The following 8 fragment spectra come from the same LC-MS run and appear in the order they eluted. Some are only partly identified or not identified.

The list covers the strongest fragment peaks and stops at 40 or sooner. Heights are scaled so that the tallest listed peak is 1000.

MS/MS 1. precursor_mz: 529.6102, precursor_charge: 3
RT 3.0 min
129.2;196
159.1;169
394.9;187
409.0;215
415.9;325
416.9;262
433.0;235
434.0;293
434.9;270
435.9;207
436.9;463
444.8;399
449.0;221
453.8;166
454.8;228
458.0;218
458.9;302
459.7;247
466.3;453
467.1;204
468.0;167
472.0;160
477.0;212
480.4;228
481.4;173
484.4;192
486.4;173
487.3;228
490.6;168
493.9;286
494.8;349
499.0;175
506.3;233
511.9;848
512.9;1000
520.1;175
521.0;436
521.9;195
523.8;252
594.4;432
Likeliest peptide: ASLQHGQAAEKGPHR [90%]
Mods: none; Protein: Golgi-associated kinase 1B (GASK1B, Q6UWH4); Location: 58-72; Order taken from the database: A1-S2, L3-A9, E10-K11, G12-R15
Fragment matches:
mz,ion
466.3,y4
159.1,b2 +AS
433.0,b9^2
523.8,precursor-H2O^3

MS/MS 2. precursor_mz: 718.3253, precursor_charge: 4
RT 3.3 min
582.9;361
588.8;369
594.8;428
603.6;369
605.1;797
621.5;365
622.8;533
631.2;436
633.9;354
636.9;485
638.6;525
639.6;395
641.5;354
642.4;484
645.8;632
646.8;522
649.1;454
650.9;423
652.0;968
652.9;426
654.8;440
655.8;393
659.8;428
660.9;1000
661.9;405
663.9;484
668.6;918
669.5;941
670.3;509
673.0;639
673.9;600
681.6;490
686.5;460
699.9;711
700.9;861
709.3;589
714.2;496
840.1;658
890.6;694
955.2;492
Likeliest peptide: EKSSQESGEETGSQENHPQESKGQPR [60%]
Fragment matches:
mz,ion
840.1,y15^2
890.6,y16^2 +T
955.2,y17^2 +E

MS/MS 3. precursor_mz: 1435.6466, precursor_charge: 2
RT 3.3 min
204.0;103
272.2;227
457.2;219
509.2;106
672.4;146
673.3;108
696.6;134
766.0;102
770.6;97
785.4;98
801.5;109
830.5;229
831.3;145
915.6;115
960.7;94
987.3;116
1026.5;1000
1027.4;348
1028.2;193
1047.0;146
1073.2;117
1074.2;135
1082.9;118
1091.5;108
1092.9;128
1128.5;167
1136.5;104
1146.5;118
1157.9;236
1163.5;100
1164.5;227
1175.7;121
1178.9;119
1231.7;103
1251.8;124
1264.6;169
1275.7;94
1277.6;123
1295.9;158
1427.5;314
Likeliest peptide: EKSSQESGEETGSQENHPQESKGQPR [90%]
Mods: none; Protein: Secretogranin-1 (CHGB, P05060); Location: 233-258; Order taken from the database: E1-E10, T11-E15, P18-Q19, S21-K22, G23-Q24, P25-R26
Fragment matches:
mz,ion
272.2,y2 +PR
457.2,y4 +GQ
672.4,y6 +SK
801.5,y7 +E
1026.5,y9 +PQ
1163.5,y10 +H
1277.6,y11 +N
1091.5,b10
1146.5,y10-NH3
1164.5,a11
1427.5,precursor-NH3^2
1027.4,y9+i

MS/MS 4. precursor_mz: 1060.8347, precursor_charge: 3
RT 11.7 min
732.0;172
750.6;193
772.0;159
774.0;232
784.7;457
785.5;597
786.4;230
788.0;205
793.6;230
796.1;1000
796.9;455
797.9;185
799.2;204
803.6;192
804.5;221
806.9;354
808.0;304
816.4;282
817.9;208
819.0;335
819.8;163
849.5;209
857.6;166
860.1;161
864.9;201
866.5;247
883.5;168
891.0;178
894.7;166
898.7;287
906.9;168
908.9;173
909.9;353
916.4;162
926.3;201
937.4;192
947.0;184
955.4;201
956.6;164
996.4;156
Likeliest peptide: none found

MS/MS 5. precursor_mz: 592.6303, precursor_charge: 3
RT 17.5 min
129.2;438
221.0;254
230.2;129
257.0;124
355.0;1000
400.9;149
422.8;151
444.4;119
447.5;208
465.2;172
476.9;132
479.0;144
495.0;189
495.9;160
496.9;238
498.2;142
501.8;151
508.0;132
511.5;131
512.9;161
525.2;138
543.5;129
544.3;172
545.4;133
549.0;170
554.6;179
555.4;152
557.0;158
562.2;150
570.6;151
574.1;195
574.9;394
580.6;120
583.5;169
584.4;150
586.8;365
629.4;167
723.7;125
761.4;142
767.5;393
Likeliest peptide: GGKSGELEQEEERLSK [90%]
Mods: none; Protein: Chromogranin-A (CHGA, P10645); Location: 319-334; Order taken from the database: G1-K3, G5-L7, E8-E10, E11-K16
Fragment matches:
mz,ion
761.4,y6
723.7,y12^2
767.5,y13^2 +S
629.4,b7
129.2,y1-H2O
498.2,b6-H2O
586.8,precursor-H2O^3

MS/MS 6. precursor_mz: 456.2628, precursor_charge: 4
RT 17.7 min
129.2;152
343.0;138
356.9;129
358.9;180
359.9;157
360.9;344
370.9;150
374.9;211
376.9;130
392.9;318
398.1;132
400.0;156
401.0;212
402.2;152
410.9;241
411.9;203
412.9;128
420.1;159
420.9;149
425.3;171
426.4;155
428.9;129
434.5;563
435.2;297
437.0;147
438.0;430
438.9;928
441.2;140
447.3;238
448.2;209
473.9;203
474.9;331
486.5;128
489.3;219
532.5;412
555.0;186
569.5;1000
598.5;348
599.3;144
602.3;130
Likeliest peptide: VQGNDISHKLQISKVR [90%]
Mods: none; Protein: V-set and transmembrane domain-containing protein 2A (VSTM2A, Q8TAG5); Location: 103-118; Order taken from the database: V1-Q2, G3-I6, K9-Q11, S13-R16
Fragment matches:
mz,ion
489.3,y4
602.3,y5 +I
486.5,y8^2 +KLQ
555.0,y9^2 +H
598.5,y10^2 +S
532.5,y14^3

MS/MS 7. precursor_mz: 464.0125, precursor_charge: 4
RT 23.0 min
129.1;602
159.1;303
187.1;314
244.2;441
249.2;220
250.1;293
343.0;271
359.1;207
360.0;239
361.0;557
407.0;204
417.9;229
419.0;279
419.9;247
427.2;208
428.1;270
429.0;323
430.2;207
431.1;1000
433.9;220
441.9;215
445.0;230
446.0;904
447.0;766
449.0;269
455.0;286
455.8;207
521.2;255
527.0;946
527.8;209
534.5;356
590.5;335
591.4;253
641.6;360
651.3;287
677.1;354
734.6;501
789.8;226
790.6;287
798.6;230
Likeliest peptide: AGEQDATIHLKVFAKPK [99%]
Mods: none; Protein: Neural cell adhesion molecule 1 (NCAM1, P13591); Location: 293-309; Order taken from the database: A1-G2, T7-I8, H9-V12, F13-K15, P16-K17
Fragment matches:
mz,ion
244.2,y2 +PK
590.5,y5 +FAK
534.5,y9^2
641.6,y11^2 +TI
428.1,y11^3
677.1,y12^2 +A
734.6,y13^2 +D
798.6,y14^2 +Q
129.1,b2 +AG

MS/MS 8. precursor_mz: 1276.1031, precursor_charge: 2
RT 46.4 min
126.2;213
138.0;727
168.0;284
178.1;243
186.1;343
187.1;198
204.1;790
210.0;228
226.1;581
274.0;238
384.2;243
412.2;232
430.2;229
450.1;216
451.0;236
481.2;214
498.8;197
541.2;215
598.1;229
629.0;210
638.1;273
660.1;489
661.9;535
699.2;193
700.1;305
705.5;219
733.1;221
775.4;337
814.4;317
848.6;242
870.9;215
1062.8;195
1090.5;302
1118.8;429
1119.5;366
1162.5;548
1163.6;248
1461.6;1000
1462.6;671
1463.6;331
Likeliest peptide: ADEPQWSLYPSDSQVSEEVKTR [90%]
Mods: none; Protein: Secretogranin-1 (CHGB, P05060); Location: 134-155; Order taken from the database: A1-D2, P4-Q5, W6-S7, L8-Y9, P10-D12, S13-V15, S16-R22
Fragment matches:
mz,ion
848.6,y7
1162.5,y10 +SQV
1461.6,y13 +PSD
1118.8,y19^2
187.1,b2 +AD
541.2,b5 +EPQ
814.4,b7 +WS
1090.5,b9 +LY
699.2,a6
1163.6,y10+i
1462.6,y13+i

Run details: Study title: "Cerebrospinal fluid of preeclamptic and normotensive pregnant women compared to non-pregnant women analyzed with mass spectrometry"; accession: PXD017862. organism=Homo sapiens. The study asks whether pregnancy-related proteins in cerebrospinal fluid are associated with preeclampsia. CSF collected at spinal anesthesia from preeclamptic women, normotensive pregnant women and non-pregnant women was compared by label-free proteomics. Cleaved with trypsin. Peptides were fragmented with HCD and the spectra were recorded on Orbitrap Fusion Lumos. Low-resolution MS/MS; allow 0.5 m/z on fragment masses.